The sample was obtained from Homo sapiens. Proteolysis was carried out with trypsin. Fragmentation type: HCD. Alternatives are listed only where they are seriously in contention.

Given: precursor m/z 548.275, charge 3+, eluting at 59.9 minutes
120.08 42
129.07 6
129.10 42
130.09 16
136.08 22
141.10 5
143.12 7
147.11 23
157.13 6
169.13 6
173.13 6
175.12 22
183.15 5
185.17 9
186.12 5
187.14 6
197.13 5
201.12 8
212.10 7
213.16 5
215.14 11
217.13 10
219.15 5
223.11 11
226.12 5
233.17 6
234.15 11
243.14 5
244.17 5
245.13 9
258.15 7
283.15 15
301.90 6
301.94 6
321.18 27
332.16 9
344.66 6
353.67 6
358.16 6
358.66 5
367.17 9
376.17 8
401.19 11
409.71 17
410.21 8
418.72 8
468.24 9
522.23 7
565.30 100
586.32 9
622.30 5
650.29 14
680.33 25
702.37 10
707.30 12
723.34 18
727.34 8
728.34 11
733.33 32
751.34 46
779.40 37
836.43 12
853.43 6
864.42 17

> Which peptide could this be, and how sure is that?
SYRDQTIVDPFSSK [99%]

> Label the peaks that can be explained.
147.11,y(1)
234.15,y(2)
321.18,y(3)
468.24,y(4)
565.30,y(5)
283.15,y(5)(2+)
680.33,y(6)
779.40,y(7)
522.23,b(4)
650.29,b(5)
751.34,b(6)
376.17,b(6)(2+)
864.42,b(7)
129.10,y(1)-H2O
130.09,y(1)-NH3
733.33,b(6)-H2O
367.17,b(6)-H2O(2+)
223.11,a(2)
622.30,a(5)
723.34,a(6)
836.43,a(7)
185.17,IV-CO internal
187.14,TI-CO internal
197.13,TI-H2O internal
213.16,IV internal
215.14,TI internal
217.13,PF-CO internal
245.13,PF internal
332.16,PFS internal
120.08,immonium F
136.08,immonium Y

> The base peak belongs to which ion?
At m/z 565.30 the ion is y(5), which denotes the last 5 residues (PFSSK), charge 1+.

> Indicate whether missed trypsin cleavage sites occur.
The missed-cleavage count is 1, with no cut after R3.

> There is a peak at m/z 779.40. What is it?
For m/z 779.40, the assignment is y(7): the last 7 residues (VDPFSSK), charge 1+.